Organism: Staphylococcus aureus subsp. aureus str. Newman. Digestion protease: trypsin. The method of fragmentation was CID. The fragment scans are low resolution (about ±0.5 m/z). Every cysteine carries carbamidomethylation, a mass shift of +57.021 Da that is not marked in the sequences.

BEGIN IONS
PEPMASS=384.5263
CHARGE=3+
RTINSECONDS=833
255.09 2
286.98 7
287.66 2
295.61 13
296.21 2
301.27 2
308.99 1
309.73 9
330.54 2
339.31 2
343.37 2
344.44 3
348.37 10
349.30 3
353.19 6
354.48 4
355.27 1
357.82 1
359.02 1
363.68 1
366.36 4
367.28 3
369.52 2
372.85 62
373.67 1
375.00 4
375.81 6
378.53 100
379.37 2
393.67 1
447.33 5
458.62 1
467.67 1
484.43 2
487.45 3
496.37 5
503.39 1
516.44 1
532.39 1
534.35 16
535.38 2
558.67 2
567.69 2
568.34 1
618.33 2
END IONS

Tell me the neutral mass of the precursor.
1150.557 Da. Working: subtract the proton mass 1.00728 from the m/z, then multiply by 3.

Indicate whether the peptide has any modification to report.
Yes, report a heavy SILAC label on R3 and a heavy SILAC label on R9.

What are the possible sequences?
{"CGR(+10.01)PHSVYR(+10.01)": 0.99}

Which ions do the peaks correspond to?
309.73 = b5^2 | 348.37 = y2 | 353.19 = b6^2 | 378.53 = p-H2O^3 | 447.33 = y3 | 496.37 = y8^2 | 534.35 = y4 | 535.38 = y4 M+1

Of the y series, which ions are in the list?
y2, y3, y4 and y8.

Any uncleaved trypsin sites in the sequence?
Missed cleavages: none.

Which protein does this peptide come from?
Small ribosomal subunit protein uS14B (rpsZ, A6QJ79), residues 27 to 35.